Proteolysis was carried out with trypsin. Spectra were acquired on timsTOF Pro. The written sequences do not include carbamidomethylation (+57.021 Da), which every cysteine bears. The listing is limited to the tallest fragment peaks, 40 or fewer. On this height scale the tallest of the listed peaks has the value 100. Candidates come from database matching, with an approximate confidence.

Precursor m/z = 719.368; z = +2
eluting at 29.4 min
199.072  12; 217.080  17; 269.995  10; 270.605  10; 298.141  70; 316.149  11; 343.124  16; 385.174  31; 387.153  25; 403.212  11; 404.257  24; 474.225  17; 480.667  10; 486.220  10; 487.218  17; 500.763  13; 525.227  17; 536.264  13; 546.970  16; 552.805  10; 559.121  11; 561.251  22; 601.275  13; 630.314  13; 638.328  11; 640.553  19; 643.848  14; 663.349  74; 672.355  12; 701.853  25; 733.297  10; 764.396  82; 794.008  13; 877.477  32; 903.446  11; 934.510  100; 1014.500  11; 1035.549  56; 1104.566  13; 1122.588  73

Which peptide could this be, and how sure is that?
DTVSTGLTGAMSVAK
Reliability: fairly confident
Not ruled out: DTVSTGLTGAVSMAK - doubtful
Another sequence also explains some of the peaks.

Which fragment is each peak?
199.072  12 b2-H2O; 217.080  17 b2; 269.995  10 unknown; 270.605  10 unknown; 298.141  70 b3-H2O; 316.149  11 b3; 343.124  16 unknown; 385.174  31 b4-H2O; 387.153  25 unknown; 403.212  11 unknown; 404.257  24 y4; 474.225  17 unknown; 480.667  10 unknown; 486.220  10 b5-H2O; 487.218  17 unknown; 500.763  13 unknown; 525.227  17 unknown; 536.264  13 unknown; 546.970  16 unknown; 552.805  10 unknown; 559.121  11 unknown; 561.251  22 b6; 601.275  13 unknown; 630.314  13 unknown; 638.328  11 unknown; 640.553  19 unknown; 643.848  14 unknown; 663.349  74 y7; 672.355  12 unknown; 701.853  25 unknown; 733.297  10 unknown; 764.396  82 y8; 794.008  13 unknown; 877.477  32 y9; 903.446  11 b10; 934.510  100 y10; 1014.500  11 unknown; 1035.549  56 y11; 1104.566  13 y12-H2O; 1122.588  73 y12

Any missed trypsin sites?
It has none.